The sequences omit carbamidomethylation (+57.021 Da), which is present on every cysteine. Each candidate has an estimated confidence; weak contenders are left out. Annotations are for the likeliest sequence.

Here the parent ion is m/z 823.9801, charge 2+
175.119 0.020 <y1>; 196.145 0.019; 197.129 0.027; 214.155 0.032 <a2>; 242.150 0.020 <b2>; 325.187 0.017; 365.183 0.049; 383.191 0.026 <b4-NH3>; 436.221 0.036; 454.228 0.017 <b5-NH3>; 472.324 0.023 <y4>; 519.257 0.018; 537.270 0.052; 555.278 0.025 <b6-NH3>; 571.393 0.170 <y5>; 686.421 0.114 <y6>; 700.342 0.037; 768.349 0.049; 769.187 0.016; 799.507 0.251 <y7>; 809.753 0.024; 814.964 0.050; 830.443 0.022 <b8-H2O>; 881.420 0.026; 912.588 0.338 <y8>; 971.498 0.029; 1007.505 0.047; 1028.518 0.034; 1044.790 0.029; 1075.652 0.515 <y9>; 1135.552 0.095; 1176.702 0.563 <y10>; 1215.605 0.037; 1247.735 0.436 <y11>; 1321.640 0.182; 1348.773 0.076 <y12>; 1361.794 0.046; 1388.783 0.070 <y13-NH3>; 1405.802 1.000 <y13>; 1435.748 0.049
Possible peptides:
  QLGTATYLIDVLALR [very high, 99%]
Calculated mass: 1645.9403 Da; Matched intensity: 79%; Bond coverage: 11 of 14; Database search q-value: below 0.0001; Source protein: DNA topoisomerase I (BN1205_062760, V4ZET0); Location: 520-534; Taxon: Toxoplasma gondii; Precursor neutral mass: 1645.946 Da; Residues the ladder does not order: Q1-L2, L12-L14

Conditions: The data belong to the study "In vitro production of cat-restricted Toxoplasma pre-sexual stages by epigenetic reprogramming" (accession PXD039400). The study's record names Homo sapiens and Toxoplasma gondii RH. Conditions of this sample: strain: RH AP2XII-1 mAID / AP2XI-2 mAID; material: infected human foreskin fibroblast cells; genotype: AP2XII-1 and AP2XI-2 conditional double knockdown (auxin-inducible degron); treatment: indole-3-acetic acid (AP2 depletion); time: 48 h; medium: DMEM with 10% fetal bovine serum. The proteins were cleaved with trypsin. Measurements were performed with Q Exactive HF as the instrument.